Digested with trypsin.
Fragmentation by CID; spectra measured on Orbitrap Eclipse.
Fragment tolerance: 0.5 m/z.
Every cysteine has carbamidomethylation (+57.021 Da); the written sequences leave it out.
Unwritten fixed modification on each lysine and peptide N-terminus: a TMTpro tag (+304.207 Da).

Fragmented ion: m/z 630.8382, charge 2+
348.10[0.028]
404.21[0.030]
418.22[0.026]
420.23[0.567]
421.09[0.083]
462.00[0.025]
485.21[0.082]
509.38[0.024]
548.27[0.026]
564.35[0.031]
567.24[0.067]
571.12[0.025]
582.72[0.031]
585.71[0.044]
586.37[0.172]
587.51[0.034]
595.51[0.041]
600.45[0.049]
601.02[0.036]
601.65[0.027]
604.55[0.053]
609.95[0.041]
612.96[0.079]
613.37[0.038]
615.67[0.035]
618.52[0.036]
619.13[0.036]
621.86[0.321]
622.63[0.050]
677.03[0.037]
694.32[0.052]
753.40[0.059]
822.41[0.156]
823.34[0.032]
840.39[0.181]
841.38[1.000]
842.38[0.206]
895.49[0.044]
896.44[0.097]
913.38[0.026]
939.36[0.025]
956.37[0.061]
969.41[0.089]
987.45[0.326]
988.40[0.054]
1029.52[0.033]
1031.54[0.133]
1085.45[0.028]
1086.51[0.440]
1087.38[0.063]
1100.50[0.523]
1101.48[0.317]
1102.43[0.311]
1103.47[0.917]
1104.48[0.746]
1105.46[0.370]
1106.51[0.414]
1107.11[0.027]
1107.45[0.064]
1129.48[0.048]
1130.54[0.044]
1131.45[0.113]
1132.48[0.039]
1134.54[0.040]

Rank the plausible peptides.
DFWSFVR, almost certain, 99%

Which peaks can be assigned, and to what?
y3-NH3+ (404.21), b1+ (420.23), b1+ isotope (421.09), b2+ (567.24), precursor-H2O++ (621.86), y5+ (694.32), b3+ (753.40), b4-H2O+ (822.41), b4+ (840.39), y6+ (841.38), y6+ isotope (842.38), b5-H2O+ (969.41), b5+ (987.45), b5+ isotope (988.40), b6+ (1086.51), b6+ isotope (1087.38)

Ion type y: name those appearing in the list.
y5 and y6.

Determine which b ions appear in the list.
b1, b2, b3, b4, b5 and b6.